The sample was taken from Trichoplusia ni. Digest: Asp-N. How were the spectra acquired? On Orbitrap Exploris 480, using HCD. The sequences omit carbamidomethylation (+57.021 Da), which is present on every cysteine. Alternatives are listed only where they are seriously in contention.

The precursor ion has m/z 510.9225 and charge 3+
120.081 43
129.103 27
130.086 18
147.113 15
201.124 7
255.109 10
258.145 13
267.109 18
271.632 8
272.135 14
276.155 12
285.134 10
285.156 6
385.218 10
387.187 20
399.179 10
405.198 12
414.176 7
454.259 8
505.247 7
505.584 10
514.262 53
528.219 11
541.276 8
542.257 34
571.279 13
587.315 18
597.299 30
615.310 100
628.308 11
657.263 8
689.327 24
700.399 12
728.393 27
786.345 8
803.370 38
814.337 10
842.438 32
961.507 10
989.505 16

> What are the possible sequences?
  DRIETINFHEEK, almost certain

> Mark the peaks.
147.113 y(1); 276.155 y(2); 405.198 y(3); 542.257 y(4); 271.632 y(4)^2; 689.327 y(5); 803.370 y(6); 272.135 b(2); 385.218 b(3); 514.262 b(4); 615.310 b(5); 728.393 b(6); 842.438 b(7); 989.505 b(8); 628.308 b(10)^2; 129.103 y(1)-18; 130.086 y(1)-17; 258.145 y(2)-18; 387.187 y(3)-18; 786.345 y(6)-17; 255.109 b(2)-17; 597.299 b(5)-18; 587.315 a(5); 700.399 a(6); 961.507 a(8); 505.247 precursor-17^3; 267.109 internal HE; 285.134 internal FH; 399.179 internal NFH; 414.176 internal FHE; 528.219 internal NFHE; 120.081 imm(F); 505.584 precursor-17^3 iso1

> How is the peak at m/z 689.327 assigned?
m/z: 689.327 | Ion: y(5) | Description: the last 5 residues (FHEEK), charge 1+

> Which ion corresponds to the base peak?
Peak at m/z 615.310, assigned b(5): the first 5 residues (DRIET), charge 1+.

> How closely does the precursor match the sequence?
Against the calculated m/z of 510.9231, the error is -1.1 ppm.

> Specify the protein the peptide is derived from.
Cleavage and polyadenylation specificity factor 73 isoform X1 (LOC113501978, A0A7E5WG57), residues 141 to 152.